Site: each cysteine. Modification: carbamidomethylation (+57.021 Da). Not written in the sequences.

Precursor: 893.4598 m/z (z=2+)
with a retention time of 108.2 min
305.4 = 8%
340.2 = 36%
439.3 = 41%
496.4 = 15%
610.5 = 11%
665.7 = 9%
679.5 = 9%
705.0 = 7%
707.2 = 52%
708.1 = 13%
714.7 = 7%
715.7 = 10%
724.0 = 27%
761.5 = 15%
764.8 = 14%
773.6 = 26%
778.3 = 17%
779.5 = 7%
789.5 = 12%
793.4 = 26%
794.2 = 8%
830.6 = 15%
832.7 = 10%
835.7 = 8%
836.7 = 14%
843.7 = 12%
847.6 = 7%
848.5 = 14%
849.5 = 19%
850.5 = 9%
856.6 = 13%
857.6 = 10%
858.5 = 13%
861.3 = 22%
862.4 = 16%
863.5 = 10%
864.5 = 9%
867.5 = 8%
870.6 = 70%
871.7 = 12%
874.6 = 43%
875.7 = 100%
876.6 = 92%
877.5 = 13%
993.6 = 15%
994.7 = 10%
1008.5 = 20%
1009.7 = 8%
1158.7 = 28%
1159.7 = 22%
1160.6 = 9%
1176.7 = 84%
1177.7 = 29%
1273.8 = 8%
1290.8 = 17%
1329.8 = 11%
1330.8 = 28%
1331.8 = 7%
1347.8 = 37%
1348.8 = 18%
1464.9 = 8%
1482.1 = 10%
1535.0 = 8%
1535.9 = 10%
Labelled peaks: y3 (305.4) | b3 (340.2) | b4 (439.3) | b5 (496.4) | b6 (610.5) | y6 or a7 (679.5) | b7 (707.2) | b7 M+1 (708.1) | y14-18^2+ (714.7) | y14^2+ (724.0) | b8-17 (761.5) | y15^2+ (773.6) | b8 (778.3) | y7 (793.4) | y7 M+1 (794.2) | b9-18 (874.6) | b10 (993.6) | b10 M+1 (994.7) | y9 (1008.5) | y9 M+1 (1009.7) | y11 (1176.7) | y11 M+1 (1177.7) | y12 (1290.8) | y13 (1347.8) | y13 M+1 (1348.8) | b15-17 (1535.9)
Sequence: [+27.9949]-VIVVGNPANTNCLTASK
Estimated confidence: 90%
Modified residues: formylation on the N-terminus
Precursor error: -2.3 ppm
Protein match: Malate dehydrogenase, cytoplasmic (MDH1, P40925)
Taxon: Homo sapiens
Order not shown by the fragments: V1-I2, N9-T10, N11-T14, A15-K17

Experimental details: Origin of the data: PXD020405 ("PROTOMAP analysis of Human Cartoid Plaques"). The sample analysed here came from Homo sapiens. Sample conditions: material: carotid atherosclerotic plaque tissue; clinical group: carotid atherosclerosis; method: SDS-PAGE in-gel tryptic digest, label-free LC-MS/MS; fraction: gel band 15. The proteins had been digested by trypsin. Note that fragmentation was by CID. Fragment tolerance: 0.5 m/z.